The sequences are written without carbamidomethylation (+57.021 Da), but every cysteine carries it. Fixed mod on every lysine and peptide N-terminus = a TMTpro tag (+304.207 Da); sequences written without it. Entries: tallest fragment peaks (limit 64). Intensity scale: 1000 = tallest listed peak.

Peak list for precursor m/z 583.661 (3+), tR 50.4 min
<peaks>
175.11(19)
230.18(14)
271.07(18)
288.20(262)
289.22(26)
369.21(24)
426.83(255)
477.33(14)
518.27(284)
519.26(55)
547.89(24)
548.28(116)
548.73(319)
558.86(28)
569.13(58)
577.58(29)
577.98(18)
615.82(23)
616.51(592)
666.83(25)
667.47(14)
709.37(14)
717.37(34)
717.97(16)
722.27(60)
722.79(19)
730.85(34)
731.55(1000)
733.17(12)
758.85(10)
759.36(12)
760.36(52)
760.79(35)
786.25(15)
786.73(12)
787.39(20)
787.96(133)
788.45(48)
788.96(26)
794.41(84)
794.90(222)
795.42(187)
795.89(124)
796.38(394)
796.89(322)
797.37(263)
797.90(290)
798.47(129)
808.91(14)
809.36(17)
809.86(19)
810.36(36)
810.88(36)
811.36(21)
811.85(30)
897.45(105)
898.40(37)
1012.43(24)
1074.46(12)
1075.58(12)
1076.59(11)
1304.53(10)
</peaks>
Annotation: 288.20 y2 +LR, 518.27 y4 +TE, 796.38 y6 +YD, 897.45 y7 +T, 1012.43 y8 +D, 369.21 b1++ +K, 426.83 b2++ +D, 558.86 b4++ +TY, 616.51 b5++ +D, 666.83 b6++ +T, 731.55 b7++ +E, 787.96 b8++ +L, 519.26 y4 13C, 898.40 y7 13C
First choice: KDTYDTELR (very high)
PTMs: only the fixed ones
Calculated mass: 1747.9602 Da
Matched intensity: 52%
Cleavages seen: 8 of 8
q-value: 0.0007
Residues the ladder does not order: none

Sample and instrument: Sample from Streptomyces formicae. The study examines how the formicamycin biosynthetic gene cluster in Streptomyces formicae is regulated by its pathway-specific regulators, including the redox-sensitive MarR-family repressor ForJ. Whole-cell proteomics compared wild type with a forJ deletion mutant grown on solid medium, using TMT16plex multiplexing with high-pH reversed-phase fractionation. Sample details: material: whole-cell biomass; medium: SFM agar; time: 5 days growth. The enzyme used for digestion was trypsin. The spectra come from Orbitrap Eclipse, and fragmentation was by CID. Expect fragment mass errors of up to 0.5 m/z.